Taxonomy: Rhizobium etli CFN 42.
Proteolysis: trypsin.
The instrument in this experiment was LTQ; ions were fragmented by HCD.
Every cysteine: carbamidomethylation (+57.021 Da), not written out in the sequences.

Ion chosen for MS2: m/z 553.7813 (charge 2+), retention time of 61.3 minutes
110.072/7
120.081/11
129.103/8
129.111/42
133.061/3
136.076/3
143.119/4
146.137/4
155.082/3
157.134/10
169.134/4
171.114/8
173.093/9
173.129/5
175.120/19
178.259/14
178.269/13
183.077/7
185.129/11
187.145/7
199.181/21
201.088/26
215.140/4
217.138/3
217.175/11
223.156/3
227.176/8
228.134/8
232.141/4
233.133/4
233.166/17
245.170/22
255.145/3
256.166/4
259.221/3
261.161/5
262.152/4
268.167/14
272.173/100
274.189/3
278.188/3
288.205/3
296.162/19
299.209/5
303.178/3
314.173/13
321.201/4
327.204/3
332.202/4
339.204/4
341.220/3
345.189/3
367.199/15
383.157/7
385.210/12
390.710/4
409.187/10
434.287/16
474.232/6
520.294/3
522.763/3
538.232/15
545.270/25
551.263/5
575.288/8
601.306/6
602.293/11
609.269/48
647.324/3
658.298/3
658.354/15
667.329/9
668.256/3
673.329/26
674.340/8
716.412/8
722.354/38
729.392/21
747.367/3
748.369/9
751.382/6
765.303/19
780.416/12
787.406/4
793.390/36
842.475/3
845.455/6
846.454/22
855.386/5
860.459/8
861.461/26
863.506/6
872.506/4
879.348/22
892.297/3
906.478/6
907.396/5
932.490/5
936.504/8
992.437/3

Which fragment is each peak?
175.120,y1
409.187,y3
538.232,y4
609.269,y5
722.354,y6
793.390,y7
906.478,y8
201.088,b2
314.173,b3
385.210,b4
345.189,y3-CH4SO
474.232,y4-CH4SO
658.354,y6-CH4SO
729.392,y7-CH4SO
842.475,y8-CH4SO
183.077,b2-H2O
296.162,b3-H2O
367.199,b4-H2O
173.093,a2
545.270,p-NH3(2+)
256.166,int(AIA)

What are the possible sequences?
EAIALAESM[Oxidation]R
Match confidence: 99%
Other contenders: none close

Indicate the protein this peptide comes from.
Acetyltransferase protein (RHE_CH03346, Q2K4X7), residues 241 to 250.

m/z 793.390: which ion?
Peak at m/z 793.390, assigned y7: the last 7 residues (ALAESMR), charge 1+.

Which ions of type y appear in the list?
y1, y3, y4, y5, y6, y7 and y8.